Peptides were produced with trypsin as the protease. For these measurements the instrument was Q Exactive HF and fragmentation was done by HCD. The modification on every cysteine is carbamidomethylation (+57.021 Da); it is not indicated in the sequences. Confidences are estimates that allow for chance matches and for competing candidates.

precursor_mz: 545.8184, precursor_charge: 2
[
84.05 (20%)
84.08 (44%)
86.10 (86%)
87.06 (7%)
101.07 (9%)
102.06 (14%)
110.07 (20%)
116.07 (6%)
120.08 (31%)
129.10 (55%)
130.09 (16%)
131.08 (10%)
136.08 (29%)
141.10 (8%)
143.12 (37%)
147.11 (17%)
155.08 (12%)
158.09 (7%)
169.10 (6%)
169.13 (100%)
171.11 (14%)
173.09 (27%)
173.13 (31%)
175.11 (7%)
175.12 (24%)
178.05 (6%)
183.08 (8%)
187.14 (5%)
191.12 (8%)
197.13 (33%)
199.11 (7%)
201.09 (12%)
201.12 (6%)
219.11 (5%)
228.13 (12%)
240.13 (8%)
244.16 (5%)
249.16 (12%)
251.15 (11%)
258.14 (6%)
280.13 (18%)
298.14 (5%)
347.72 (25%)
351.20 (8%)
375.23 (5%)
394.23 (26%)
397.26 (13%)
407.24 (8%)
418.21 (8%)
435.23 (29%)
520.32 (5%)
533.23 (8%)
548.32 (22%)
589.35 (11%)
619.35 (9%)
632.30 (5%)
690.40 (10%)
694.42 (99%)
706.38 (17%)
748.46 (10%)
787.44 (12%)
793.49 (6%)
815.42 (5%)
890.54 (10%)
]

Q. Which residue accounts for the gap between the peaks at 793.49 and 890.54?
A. The two peaks differ by 97.05; this matches proline (P), residue mass 97.05.

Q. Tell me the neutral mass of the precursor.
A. By the relation M = (m/z − 1.00728) × 2, M is 1089.622 Da.

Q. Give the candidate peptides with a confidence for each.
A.
#1 EAPVPSLHLK, almost certain

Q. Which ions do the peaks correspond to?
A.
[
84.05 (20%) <immonium E-H2O>
84.08 (44%) <immonium K-NH3>
86.10 (86%) <immonium L/I>
87.06 (7%) <unknown>
101.07 (9%) <unknown>
102.06 (14%) <a1>
110.07 (20%) <immonium H>
116.07 (6%) <unknown>
120.08 (31%) <unknown>
129.10 (55%) <y1-H2O>
130.09 (16%) <y1-NH3>
131.08 (10%) <unknown>
136.08 (29%) <unknown>
141.10 (8%) <unknown>
143.12 (37%) <unknown>
147.11 (17%) <y1>
155.08 (12%) <unknown>
158.09 (7%) <unknown>
169.10 (6%) <unknown>
169.13 (100%) <unknown>
171.11 (14%) <unknown>
173.09 (27%) <a2>
173.13 (31%) <unknown>
175.11 (7%) <unknown>
175.12 (24%) <unknown>
178.05 (6%) <unknown>
183.08 (8%) <b2-H2O>
187.14 (5%) <unknown>
191.12 (8%) <unknown>
197.13 (33%) <unknown>
199.11 (7%) <unknown>
201.09 (12%) <b2>
201.12 (6%) <unknown>
219.11 (5%) <unknown>
228.13 (12%) <unknown>
240.13 (8%) <unknown>
244.16 (5%) <unknown>
249.16 (12%) <unknown>
251.15 (11%) <unknown>
258.14 (6%) <unknown>
280.13 (18%) <b3-H2O>
298.14 (5%) <b3>
347.72 (25%) <y6++>
351.20 (8%) <unknown>
375.23 (5%) <unknown>
394.23 (26%) <unknown>
397.26 (13%) <y3>
407.24 (8%) <unknown>
418.21 (8%) <unknown>
435.23 (29%) <PSLH internal>
520.32 (5%) <unknown>
533.23 (8%) <unknown>
548.32 (22%) <PSLHL internal>
589.35 (11%) <unknown>
619.35 (9%) <unknown>
632.30 (5%) <unknown>
690.40 (10%) <unknown>
694.42 (99%) <y6>
706.38 (17%) <unknown>
748.46 (10%) <unknown>
787.44 (12%) <unknown>
793.49 (6%) <y7>
815.42 (5%) <unknown>
890.54 (10%) <y8>
]

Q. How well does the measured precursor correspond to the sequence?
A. The m/z should be 545.8164 in theory, so the error is +3.7 ppm.